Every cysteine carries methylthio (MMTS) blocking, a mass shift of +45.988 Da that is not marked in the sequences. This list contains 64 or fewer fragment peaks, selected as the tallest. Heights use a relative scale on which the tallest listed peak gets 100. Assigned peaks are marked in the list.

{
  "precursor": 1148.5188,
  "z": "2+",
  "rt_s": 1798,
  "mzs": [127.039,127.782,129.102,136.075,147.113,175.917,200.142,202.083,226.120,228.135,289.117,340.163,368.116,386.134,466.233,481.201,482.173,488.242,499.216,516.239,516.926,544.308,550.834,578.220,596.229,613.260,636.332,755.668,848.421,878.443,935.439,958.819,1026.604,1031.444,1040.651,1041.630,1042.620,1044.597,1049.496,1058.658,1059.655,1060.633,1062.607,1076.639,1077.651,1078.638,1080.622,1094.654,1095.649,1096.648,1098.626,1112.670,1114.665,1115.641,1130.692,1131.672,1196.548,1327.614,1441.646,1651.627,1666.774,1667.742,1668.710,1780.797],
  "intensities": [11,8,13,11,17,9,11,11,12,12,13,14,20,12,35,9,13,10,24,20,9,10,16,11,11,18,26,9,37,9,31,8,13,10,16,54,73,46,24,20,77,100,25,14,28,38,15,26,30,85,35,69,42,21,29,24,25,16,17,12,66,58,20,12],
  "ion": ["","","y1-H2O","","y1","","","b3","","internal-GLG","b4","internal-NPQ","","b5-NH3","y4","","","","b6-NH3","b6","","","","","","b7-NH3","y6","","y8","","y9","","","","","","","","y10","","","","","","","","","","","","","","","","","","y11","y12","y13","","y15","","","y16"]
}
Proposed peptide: GGSSNINPQNMFNSPDGLGFDK
ID confidence: 0.99
Alternatives: none
PTMs: none | Calculated mass: 2295.0226 Da | Mass error: +0.2 ppm | Matched intensity: 27% | Bonds covered: 13 of 21 | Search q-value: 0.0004 | Order taken from the database: G1-S3, N5-I6, P8-Q9, P15-D16, G17-L18, G19-D21

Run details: Digestion protease: trypsin. Recorded with HCD fragmentation (instrument: Orbitrap Exploris 480).